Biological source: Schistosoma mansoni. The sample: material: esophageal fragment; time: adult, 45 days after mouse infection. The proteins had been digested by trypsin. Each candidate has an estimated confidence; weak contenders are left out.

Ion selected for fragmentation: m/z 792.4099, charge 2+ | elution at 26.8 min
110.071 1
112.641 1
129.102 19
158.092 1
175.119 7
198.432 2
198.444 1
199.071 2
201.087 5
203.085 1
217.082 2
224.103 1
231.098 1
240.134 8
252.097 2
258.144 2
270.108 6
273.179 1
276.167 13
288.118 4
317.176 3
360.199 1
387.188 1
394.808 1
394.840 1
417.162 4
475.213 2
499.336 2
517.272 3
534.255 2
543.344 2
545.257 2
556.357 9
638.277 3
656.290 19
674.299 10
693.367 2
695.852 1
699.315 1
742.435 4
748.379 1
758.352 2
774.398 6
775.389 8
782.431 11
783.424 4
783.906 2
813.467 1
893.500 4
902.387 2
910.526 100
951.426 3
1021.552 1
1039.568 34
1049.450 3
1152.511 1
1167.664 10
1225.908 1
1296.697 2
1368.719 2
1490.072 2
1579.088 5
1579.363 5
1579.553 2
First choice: ESAEKEPAWGPVRK
Estimated confidence: firm
Molecular formula: C70H110N20O22
Matched intensity: 69%
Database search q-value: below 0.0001
Observed mass: 1582.805 Da
Order taken from the database: E1-S2, P11-K14
Annotated peaks: 499.336 y4, 556.357 y5, 742.435 y6, 813.467 y7, 910.526 y8, 1039.568 y9, 1167.664 y10, 1296.697 y11, 217.082 b2, 288.118 b3, 417.162 b4, 545.257 b5, 674.299 b6, 129.102 y1-H2O, 893.500 y8-NH3, 1021.552 y9-H2O, 199.071 b2-H2O, 270.108 b3-H2O, 656.290 b6-H2O, 783.906 precursor-NH3++, 201.087 int(AE), 240.134 int(EK-H2O), 258.144 int(EK), 387.188 int(EKE)